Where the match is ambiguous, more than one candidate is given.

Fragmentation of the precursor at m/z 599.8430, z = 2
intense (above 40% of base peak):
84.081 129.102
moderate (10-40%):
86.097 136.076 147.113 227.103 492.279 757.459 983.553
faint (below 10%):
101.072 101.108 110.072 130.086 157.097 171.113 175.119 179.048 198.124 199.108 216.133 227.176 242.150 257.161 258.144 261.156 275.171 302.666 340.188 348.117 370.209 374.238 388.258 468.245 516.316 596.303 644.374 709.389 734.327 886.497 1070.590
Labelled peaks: 147.11: y1 +K; 275.17: y2 +Q; 388.26: y3 +L; 516.32: y4 +Q; 644.37: y5 +Q; 757.46: y6 +L; 886.50: y7 +E; 983.55: y8 +P; 492.28: y8++; 1070.59: y9 +S; 216.13: b2 +KS; 129.10: y1-H2O; 130.09: y1-NH3; 257.16: y2-H2O; 258.14: y2-NH3; 198.12: b2-H2O; 199.11: b2-NH3; 101.11: a1; 340.19: PEL internal; 370.21: LQQ internal; 468.25: PELQ internal; 596.30: PELQQ internal; 709.39: PELQQL internal; 84.08: Imm-K-NH3; 86.10: Imm-L/I; 101.07: Imm-Q
Assignment: KSPELQQLQK (confidence 0.99)
Modifications: none
Elemental formula: C52H91N15O17
Matched intensity: 77%
Bond coverage: 9 of 9
Protein: tRNA (cytosine(34)-C(5))-methyltransferase (EmuJ_000210000, A0A087W1D2)
Protein positions: 115-124
Residues the ladder does not order: none

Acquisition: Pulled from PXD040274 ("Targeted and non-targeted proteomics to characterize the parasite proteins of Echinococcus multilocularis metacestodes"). Sample from Echinococcus multilocularis. Cleavage enzyme: trypsin. How were the ions fragmented? By HCD.